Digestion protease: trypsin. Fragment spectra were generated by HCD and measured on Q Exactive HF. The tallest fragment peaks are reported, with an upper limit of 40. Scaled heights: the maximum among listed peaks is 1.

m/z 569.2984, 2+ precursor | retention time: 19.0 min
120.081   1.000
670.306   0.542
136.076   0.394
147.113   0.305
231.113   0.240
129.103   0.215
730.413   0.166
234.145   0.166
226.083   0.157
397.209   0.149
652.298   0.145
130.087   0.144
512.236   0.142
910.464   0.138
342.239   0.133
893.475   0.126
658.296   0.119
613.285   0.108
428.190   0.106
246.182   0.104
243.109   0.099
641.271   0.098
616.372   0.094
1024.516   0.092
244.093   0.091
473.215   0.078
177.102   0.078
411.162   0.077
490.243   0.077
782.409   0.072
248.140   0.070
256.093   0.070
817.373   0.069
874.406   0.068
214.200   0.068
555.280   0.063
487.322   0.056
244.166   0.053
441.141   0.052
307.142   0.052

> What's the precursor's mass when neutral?
(m/z − 1.00728) × 2 = 1136.582 Da.

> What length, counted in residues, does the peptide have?
Length: 11 residues.

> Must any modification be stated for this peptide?
No, nothing to report.

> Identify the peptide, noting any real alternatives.
INGANLGSTYK - 99%

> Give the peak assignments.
{"147.113": "y1", "555.280": "y5", "782.409": "y7", "910.464": "y9", "1024.516": "y10", "129.103": "y1-H2O", "130.087": "y1-NH3", "136.076": "immonium Y"}

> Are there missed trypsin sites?
No.

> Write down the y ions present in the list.
y1, y5, y7, y9 and y10.

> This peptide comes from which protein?
Carbonic anhydrase (ca4b, Q6DBS1), residues 111 to 121.